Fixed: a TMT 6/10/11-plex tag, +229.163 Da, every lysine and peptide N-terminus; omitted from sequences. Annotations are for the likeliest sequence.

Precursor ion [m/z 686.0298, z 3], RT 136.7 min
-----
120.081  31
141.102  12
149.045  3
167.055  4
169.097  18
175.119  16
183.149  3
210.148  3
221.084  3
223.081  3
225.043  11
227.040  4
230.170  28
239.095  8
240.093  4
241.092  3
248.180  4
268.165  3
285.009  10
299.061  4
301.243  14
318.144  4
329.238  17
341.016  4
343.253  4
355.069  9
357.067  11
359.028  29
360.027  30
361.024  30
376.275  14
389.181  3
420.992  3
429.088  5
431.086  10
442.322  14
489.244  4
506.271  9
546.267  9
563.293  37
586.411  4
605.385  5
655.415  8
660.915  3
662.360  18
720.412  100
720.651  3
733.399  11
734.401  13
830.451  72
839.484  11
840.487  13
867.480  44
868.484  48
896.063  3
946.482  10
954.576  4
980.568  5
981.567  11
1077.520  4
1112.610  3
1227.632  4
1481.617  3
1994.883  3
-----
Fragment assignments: 175.119 [y1 +R] | 506.271 [y4 +PYA] | 563.293 [y5 +G] | 662.360 [y6 +V] | 733.399 [y7 +A] | 830.451 [y8 +P] | 329.238 [b1 +V] | 442.322 [b2 +L] | 605.385 [b3 +Y] | 720.412 [b4 +D] | 867.480 [b5 +F] | 980.568 [b6 +I] | 489.244 [y4-NH3] | 546.267 [y5-NH3] | 301.243 [a1] | 839.484 [a5] | 141.102 [int PA-CO] | 169.097 [int PA] | 268.165 [int PAV] | 318.144 [int GPY] | 389.181 [int GPYA] | 120.081 [immonium F] | 230.170 [whole tag] | 868.484 [b5 M+1]
Sequence: VLYDFIMDPAVGPYAR
Posterior probability: 0.99
Modifications: only the fixed ones
Elemental formula: C94[13C]4H147N20[15N]O25S
Calculated monoisotopic mass: 2055.0702 Da
Error: -1.3 ppm
Matched intensity: 64%
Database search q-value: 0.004
Source protein: Sphingolipid delta(4)-desaturase DES1 (ifc, Q94515)
Protein's organism: Drosophila melanogaster

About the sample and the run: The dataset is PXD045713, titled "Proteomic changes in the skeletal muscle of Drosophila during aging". The sample was sourced from Drosophila melanogaster. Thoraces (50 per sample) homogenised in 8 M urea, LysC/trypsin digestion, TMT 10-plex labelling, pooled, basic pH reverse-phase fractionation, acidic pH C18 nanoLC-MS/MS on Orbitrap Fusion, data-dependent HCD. Recorded for this sample: run type: fraction series; strain: w1118; material: thorax (skeletal muscle), male; mixed conditions: age 1 week and 8 weeks; fraction: 9. Enzymatic digestion was performed using trypsin. Spectra were acquired by HCD fragmentation; the instrument was Orbitrap Fusion.